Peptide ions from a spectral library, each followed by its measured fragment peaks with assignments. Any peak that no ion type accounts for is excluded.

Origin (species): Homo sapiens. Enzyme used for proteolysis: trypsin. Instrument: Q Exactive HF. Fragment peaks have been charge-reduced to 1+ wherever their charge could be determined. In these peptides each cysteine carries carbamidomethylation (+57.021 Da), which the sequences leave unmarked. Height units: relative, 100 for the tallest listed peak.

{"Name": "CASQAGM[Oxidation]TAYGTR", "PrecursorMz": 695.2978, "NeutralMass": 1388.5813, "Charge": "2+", "peak_list": [[872.392, 100, "y8"], [943.429, 92, "y9"], [204.080, 92, "a2"], [232.075, 87, "b2"], [808.394, 85, "y8-64"], [879.431, 75, "y9-64"], [1158.520, 59, "y11"], [1094.522, 58, "y11-64"], [319.107, 51, "b3"], [668.336, 34, "y6"], [333.188, 33, "y3"], [1071.488, 31, "y10"], [496.251, 29, "y4"], [133.043, 29, "a1"], [1007.489, 26, "y10-64"], [567.288, 23, "y5"], [216.098, 19, "int(SQ)"], [301.096, 16, "b3-18"], [429.154, 13, "b4-18"], [287.135, 12, "int(ASQ)"], [447.165, 12, "b4"], [1053.477, 12, "y10-18"], [518.202, 12, "b5"], [175.119, 12, "y1"], [815.370, 11, "y7"], [1141.495, 9, "y11-17"], [501.176, 9, "b5-17"], [751.372, 8, "y7-64"], [269.124, 6, "int(ASQ-18)"], [1054.462, 5, "y10-17"], [276.167, 5, "y2"], [570.758, 5, "y11-18^2"], [430.139, 5, "b4-17"], [101.071, 4, "Imm-Q"], [500.191, 4, "b5-18"], [1229.555, 4, "y12"], [198.087, 4, "int(SQ-18)"], [1140.509, 3, "y11-18"]]}
Match confidence: very strong